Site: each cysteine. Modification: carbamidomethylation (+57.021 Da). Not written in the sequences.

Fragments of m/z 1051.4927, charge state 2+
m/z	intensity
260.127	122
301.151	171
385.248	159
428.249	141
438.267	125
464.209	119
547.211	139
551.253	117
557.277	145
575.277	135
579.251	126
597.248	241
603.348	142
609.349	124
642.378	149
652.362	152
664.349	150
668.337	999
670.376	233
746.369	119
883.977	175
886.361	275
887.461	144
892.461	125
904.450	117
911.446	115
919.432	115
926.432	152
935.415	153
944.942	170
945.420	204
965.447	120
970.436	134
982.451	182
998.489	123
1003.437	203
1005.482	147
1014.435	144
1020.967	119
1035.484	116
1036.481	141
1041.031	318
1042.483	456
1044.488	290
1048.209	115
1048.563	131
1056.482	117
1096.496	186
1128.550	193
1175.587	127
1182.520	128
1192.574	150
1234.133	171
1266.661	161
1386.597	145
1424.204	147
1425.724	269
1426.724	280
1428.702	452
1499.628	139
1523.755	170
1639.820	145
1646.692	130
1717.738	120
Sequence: TLGLAFNSDSPLSDECTFK, 90%
Formula: C91H140N22O33S; Backbone bonds with an ion: 5 of 18; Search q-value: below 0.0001; Neutral mass: 2100.971 Da; Residues whose order the peaks leave open: T1-L4, N7-S10, P11-L12, S13-K19
What each peak is:
260.127	122	?
301.151	171	?
385.248	159	b4
428.249	141	?
438.267	125	b5-H2O
464.209	119	?
547.211	139	?
551.253	117	?
557.277	145	?
575.277	135	?
579.251	126	?
597.248	241	?
603.348	142	b6
609.349	124	?
642.378	149	?
652.362	152	?
664.349	150	?
668.337	999	?
670.376	233	?
746.369	119	?
883.977	175	?
886.361	275	y7
887.461	144	?
892.461	125	?
904.450	117	?
911.446	115	?
919.432	115	?
926.432	152	?
935.415	153	y17-H2O^2
944.942	170	?
945.420	204	?
965.447	120	?
970.436	134	?
982.451	182	?
998.489	123	?
1003.437	203	?
1005.482	147	?
1014.435	144	?
1020.967	119	?
1035.484	116	?
1036.481	141	?
1041.031	318	?
1042.483	456	precursor-H2O^2
1044.488	290	?
1048.209	115	?
1048.563	131	?
1056.482	117	?
1096.496	186	y9
1128.550	193	?
1175.587	127	?
1182.520	128	?
1192.574	150	?
1234.133	171	?
1266.661	161	?
1386.597	145	?
1424.204	147	?
1425.724	269	?
1426.724	280	?
1428.702	452	?
1499.628	139	y13
1523.755	170	?
1639.820	145	?
1646.692	130	y14
1717.738	120	y15

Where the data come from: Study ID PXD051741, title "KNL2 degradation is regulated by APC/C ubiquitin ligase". The sample analysed here came from Arabidopsis thaliana. The sample: extract: IgG bead affinity purification, in-gel tryptic digest. Cleaved with trypsin. The mass spectrometer used for acquisition was maXis.